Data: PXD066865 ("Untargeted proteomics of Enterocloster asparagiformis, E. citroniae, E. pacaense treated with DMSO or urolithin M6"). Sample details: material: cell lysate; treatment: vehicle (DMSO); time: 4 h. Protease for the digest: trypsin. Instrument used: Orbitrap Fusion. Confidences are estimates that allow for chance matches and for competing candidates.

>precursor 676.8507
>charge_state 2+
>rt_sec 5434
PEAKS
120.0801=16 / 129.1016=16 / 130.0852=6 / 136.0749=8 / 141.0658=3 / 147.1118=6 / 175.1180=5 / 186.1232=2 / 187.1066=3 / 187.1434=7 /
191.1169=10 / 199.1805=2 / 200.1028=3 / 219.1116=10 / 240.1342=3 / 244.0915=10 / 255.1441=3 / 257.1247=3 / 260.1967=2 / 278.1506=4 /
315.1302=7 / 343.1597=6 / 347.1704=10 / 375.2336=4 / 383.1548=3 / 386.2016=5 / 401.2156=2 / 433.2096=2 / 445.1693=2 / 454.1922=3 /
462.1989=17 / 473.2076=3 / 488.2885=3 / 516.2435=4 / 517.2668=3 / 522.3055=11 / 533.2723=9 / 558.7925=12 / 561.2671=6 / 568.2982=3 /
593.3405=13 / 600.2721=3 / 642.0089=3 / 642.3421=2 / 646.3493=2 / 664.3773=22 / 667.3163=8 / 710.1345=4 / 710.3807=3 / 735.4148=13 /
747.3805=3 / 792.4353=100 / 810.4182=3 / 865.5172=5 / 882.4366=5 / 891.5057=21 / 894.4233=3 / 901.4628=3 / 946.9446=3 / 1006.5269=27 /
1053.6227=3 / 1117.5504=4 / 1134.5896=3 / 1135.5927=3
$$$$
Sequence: FAQDVGAAAFVTR [confident, 99%]
Theoretical neutral mass: 1351.6884 Da
Precursor mass error: -1.2 ppm
Matched intensity: 70%
Bond coverage: 10 of 12
Neutral mass: 1351.687 Da
Identified fragments: 120.08 is imm. F, 175.12 is y_1, 191.12 is a_2, 200.10 is internal AQ, 219.11 is b_2, 244.09 is internal QD, 315.13 is internal AQD, 343.16 is internal QDV, 347.17 is b_3, 375.23 is y_3, 445.17 is b_4-NH3, 462.20 is b_4, 522.31 is y_4, 533.27 is a_5, 558.79 is y_11-H2O²⁺, 561.27 is b_5, 593.34 is y_5, 600.27 is b_6-H2O, 664.38 is y_6, 735.41 is y_7, 792.44 is y_8, 891.51 is y_9, 1006.53 is y_10, 1117.55 is y_11-NH3, 1134.59 is y_11, 1135.59 is y_11 iso1